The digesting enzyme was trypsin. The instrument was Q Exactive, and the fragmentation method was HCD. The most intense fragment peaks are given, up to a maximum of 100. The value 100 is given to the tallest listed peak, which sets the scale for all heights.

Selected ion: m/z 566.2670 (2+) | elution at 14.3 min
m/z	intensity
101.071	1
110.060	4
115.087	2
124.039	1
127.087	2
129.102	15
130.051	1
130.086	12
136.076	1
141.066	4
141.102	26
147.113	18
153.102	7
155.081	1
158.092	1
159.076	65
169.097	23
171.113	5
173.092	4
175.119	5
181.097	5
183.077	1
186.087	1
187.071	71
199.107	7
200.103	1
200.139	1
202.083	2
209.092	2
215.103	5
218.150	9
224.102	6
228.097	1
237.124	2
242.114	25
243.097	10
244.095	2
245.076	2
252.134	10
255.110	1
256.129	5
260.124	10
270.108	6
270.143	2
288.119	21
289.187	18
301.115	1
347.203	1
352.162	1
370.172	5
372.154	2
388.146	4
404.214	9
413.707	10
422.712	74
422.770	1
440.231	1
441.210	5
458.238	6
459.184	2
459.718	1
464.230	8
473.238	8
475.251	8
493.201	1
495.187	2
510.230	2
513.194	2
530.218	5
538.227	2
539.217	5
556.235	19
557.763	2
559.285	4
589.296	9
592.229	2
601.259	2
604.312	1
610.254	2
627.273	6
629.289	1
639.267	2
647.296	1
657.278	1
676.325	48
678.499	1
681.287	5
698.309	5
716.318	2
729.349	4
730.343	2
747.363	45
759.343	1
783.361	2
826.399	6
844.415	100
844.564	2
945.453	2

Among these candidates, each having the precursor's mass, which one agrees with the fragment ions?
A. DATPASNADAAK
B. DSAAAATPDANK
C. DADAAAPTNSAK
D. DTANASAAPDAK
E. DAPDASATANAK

A - DATPASNADAAK.

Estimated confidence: 0.99
Ions assigned:
* 844.415 = y9
* 422.712 = y9^2+
* 187.071 = b2
* 159.076 = a2
* 676.325 = y7
* 747.363 = y8
* 141.102 = PA-CO internal
* 169.097 = PA internal
* 288.119 = b3
* 556.235 = PASNAD internal
* 147.113 = y1
* 289.187 = y3
* 129.102 = y1-H2O
* 130.086 = y1-NH3
* 252.134 = ATP-H2O internal
* 413.707 = y9-H2O^2+
* 260.124 = a3
* 218.150 = y2
* 404.214 = y4
* 589.296 = y6
* 464.230 = y10-H2O^2+
* 473.238 = y10^2+
* 475.251 = y5
* 199.107 = TP internal
* 270.108 = b3-H2O
* 826.399 = y9-H2O
* 441.210 = PASNA internal
* 171.113 = TP-CO internal
* 370.172 = PASN internal
* 256.129 = PAS internal
* 181.097 = TP-H2O internal
* 729.349 = y8-H2O
* 173.092 = AT internal
* 388.146 = SNAD internal
* 202.083 = SN internal
* 270.143 = ATP internal
* 639.267 = b7-H2O
* 730.343 = y8-NH3
* 200.139 = y2-H2O
* 158.092 = NA-CO internal
* 155.081 = AT-H2O internal
* 657.278 = b7
* 186.087 = NA internal
* 301.115 = NAD internal
* 629.289 = a7